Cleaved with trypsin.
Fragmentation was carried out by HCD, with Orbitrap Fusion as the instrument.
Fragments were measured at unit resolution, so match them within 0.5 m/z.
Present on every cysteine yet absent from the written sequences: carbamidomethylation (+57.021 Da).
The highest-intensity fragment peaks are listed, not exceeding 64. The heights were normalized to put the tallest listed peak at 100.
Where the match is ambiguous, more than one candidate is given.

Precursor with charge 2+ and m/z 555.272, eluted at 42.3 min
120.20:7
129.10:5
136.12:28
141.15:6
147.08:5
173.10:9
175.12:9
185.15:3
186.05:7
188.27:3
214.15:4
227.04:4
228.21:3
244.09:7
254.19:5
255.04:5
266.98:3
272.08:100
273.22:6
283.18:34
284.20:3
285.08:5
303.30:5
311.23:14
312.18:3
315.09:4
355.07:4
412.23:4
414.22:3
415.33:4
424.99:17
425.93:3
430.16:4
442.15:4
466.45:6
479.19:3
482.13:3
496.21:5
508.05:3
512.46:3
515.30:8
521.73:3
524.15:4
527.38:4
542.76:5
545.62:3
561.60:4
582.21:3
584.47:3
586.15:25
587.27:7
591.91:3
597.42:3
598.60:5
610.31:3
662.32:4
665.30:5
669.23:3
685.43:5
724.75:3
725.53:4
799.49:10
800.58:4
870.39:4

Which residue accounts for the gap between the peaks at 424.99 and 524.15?
The step is 99.16; valine (V) has residue mass 99.07 and matches it.

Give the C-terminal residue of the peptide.
R (arginine).

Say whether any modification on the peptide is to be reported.
Negative.

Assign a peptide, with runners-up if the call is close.
#1 YFNVAGADPR | 0.99

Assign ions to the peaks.
mz,ion
272.08,y2
283.18,a2
586.15,y6
424.99,b3
311.23,b2
799.49,y8
175.12,y1
515.30,y5
587.27,y6 isotope
120.20,F immonium
685.43,y7
254.19,y2-H2O
496.21,a4
524.15,b4
800.58,y8 isotope
425.93,b3 isotope

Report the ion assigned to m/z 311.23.
The ion b2 gives the peak at m/z 311.23; it corresponds to the first 2 residues (YF), charge 1+.

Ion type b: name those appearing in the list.
b2, b3 and b4.